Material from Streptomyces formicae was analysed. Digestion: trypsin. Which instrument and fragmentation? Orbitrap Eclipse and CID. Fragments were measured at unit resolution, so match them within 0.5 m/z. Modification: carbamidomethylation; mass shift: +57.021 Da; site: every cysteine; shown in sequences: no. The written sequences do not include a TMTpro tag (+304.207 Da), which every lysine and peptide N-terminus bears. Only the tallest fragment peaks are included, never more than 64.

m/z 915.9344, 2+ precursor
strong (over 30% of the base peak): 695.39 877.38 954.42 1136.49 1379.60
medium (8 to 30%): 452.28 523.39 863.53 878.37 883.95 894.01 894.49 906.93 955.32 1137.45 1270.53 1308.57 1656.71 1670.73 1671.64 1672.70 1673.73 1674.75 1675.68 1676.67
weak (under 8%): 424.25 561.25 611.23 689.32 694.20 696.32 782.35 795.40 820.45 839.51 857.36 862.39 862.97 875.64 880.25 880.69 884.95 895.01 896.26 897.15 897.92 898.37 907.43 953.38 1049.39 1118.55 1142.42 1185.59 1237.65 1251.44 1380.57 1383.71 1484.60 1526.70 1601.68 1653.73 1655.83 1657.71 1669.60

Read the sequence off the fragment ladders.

The precursor ion at m/z 915.9344 carries charge 2+, so its neutral mass is 1829.854 Da.

y series | from C-terminus | start H2O + H+ (19.018):
y 561.25: +542.23 = an unresolved gap
y 689.32: +128.07 = Q
y 820.45: +131.13 = M
y 877.38: +56.93 = G
y 1049.39: +172.01 = a gap that fits A + T, or D + G (order open)
y 1136.49: +87.10 = S
y 1251.44: +114.95 = D
y 1308.57: +57.13 = G
y 1379.60: +71.03 = A
Gap between the last y ion and the whole peptide (MH+): 451.26 = F with the terminal +304.21

Series: b; read from: N-terminus; start: a proton (1.007):
b1 452.28: +451.27 = F with the terminal +304.21
b2 523.39: +71.11 = A
b4 695.39: +172.00 = a gap that fits A + T, or D + G (order open)
b5 782.35: +86.96 = S
b6 839.51: +57.16 = G
b7 954.42: +114.91 = D
b9 1142.42: +188.00 = a gap that fits G + M, or S + T (order open)
b10 1270.53: +128.11 = Q
b11 1383.71: +113.18 = L/I
b12 1484.60: +100.89 = T
b14 1656.71: +172.11 = a gap that fits A + T, or D + G (order open)
The gap from the last b ion to the whole peptide (MH+, less water) is 156.14, which corresponds to R

Reading, N- to C-terminus: FAGDSGDGMQLT<172.11>R (unresolved stretches are given as masses). Each L may be isoleucine.

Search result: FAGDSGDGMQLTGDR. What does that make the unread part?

172.11: GD, 172.048 by calculation
The whole peptide comes to 1829.854 Da, against 1829.854 measured.

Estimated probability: 0.99
Fragment annotation: 877.38 y8; 954.42 b7; 1136.49 y11; 695.39 b4; 1379.60 y14; 1656.71 b14; 1137.45 y11 isotope; 1308.57 y13; 452.28 b1; 906.93 precursor-H2O++; 878.37 y8 isotope; 523.39 b2; 955.32 b7 isotope; 1270.53 b10; 1657.71 b14 isotope; 1383.71 b11; 1142.42 b9; 1380.57 y14 isotope; 839.51 b6; 424.25 a1; 1118.55 y11-H2O; 1049.39 y10; 1484.60 b12; 1251.44 y12; 696.32 b4 isotope; 561.25 y5; 689.32 y6; 782.35 b5; 820.45 y7